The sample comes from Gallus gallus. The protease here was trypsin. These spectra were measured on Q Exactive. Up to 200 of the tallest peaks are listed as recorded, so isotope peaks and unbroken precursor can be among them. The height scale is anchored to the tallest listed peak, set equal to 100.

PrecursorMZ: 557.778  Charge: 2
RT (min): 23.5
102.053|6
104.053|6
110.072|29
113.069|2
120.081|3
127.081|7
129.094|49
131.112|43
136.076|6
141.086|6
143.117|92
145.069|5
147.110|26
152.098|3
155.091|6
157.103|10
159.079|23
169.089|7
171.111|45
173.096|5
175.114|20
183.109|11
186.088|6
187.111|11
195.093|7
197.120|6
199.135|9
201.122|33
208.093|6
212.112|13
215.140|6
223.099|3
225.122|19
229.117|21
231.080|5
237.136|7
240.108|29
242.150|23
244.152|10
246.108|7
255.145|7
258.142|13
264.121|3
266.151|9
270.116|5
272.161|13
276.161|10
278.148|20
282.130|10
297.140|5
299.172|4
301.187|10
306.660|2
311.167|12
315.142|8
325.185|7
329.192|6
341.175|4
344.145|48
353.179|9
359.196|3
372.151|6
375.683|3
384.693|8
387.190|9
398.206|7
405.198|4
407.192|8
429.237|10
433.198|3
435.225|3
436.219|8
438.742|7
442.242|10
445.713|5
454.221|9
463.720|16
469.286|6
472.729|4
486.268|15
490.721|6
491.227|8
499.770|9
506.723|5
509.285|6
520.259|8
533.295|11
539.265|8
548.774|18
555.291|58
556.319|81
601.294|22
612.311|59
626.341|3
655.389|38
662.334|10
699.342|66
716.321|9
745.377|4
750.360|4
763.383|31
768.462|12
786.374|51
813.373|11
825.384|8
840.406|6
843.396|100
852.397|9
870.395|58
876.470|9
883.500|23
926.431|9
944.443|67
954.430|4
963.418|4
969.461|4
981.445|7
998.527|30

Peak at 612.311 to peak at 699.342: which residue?
Subtraction gives 87.031, which matches the residue mass of serine (S) (87.032).

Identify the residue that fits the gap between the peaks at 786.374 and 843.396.
The distance between the peaks is 57.022, which fits the residue mass of glycine (G), 57.021.

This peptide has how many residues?
12 residues.

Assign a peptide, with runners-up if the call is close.
GLTGSSGP(+15.99)P(+15.99)GPR - good

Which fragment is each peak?
843.396 = b(10)+, 143.117 = a(2)+, 944.443 = y(10)+, 699.342 = y(7)+, 612.311 = y(6)+, 555.291 = y(5)+, 786.374 = b(9)+, 171.111 = b(2)+, 548.774 = parent-H2O++, 463.720 = y(10)-H2O++, 272.161 = b(3)+, 311.167 = b(4)-H2O+, 442.242 = y(4)+, 926.431 = y(10)-H2O+, 825.384 = b(10)-H2O+, 520.259 = y(11)-H2O++, 255.145 = y(2)-NH3+, 398.206 = b(5)-H2O+, 246.108 = TGS internal, 329.192 = y(3)+, 472.729 = y(10)++, 341.175 = y(7)-H2O++, 359.196 = LTGS internal, 306.660 = y(6)++

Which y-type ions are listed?
y3, y4, y5, y6, y7 and y10.

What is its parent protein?
Collagen alpha-1(XII) chain (COL12A1, P13944), residues 2772 to 2783.